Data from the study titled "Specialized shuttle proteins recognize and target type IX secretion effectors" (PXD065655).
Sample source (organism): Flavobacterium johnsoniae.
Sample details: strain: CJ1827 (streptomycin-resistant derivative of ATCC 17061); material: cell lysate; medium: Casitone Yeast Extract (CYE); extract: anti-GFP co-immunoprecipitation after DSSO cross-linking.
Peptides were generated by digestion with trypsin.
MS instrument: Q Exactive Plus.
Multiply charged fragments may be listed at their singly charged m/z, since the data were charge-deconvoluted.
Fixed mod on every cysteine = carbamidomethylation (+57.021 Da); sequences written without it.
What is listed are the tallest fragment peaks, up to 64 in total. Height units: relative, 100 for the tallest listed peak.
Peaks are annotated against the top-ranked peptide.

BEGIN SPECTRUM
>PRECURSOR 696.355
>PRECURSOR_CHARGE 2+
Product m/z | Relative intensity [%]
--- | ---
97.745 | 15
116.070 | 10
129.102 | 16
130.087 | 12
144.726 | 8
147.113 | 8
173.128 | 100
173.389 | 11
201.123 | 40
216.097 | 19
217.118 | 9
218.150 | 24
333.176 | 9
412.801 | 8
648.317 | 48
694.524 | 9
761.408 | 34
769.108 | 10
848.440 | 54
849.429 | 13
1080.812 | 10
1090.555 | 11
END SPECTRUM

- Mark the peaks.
  147.113 (y1 +K), 218.150 (y2 +A), 333.176 (y3 +D), 648.317 (y6 +SDL), 761.408 (y7 +L), 848.440 (y8 +S), 1090.555 (y10 +NQ), 201.123 (b2 +SI), 129.102 (y1-H2O), 130.087 (y1-NH3), 173.128 (a2), 216.097 (internal TN)

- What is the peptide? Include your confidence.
  SITNQSLSDLDAK 0.99